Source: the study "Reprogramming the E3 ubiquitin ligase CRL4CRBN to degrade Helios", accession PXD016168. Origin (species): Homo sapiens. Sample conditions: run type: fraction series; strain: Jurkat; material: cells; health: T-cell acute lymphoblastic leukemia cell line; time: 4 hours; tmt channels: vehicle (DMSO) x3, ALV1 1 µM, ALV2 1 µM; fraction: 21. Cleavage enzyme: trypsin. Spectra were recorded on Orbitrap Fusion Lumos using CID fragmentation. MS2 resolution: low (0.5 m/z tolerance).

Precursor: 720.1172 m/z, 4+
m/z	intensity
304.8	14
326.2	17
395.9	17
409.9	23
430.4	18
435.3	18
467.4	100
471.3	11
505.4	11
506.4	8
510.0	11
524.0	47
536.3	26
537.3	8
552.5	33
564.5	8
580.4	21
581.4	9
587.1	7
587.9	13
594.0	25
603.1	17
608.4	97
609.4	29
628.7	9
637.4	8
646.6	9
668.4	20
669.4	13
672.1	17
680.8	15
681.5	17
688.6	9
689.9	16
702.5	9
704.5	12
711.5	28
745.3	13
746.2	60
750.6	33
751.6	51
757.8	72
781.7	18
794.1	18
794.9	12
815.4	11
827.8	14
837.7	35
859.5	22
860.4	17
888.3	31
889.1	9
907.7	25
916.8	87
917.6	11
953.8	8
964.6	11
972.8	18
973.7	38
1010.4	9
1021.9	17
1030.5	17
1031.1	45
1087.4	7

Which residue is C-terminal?
Arginine, symbol R.

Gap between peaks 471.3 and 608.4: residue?
The observed gap, 137.1, agrees with the residue mass of histidine (H), 137.1.

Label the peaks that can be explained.
b4^2+ 304.8, b6^2+ 409.9, y6^2+ 430.4, y3 435.3, b7^2+ 467.4, b3 471.3, b8^2+ 524.0, y4 536.3, y4 13C 537.3, b9^2+ 552.5, b10^2+ 603.1, b4 608.4, b4 13C 609.4, b11^2+ 646.6, b12^2+ 689.9, y5-H2O 704.5, y12^2+ 750.6, y20^3+ 757.8, y13^2+ 794.1, y14^2+ 837.7, y6 859.5, y15^2+ 888.3, y16^2+ 916.8, b17^2+ 953.8, b18^2+ 1010.4, y18^2+ 1030.5, y19^2+ 1087.4

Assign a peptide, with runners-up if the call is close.
  [TMT6plex]-GPSHPLDLGTSSPNTSQIHWTPYR	99%

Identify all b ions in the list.
b3, b4, b6, b7, b8, b9, b10, b11, b12, b17 and b18.

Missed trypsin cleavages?
It has none.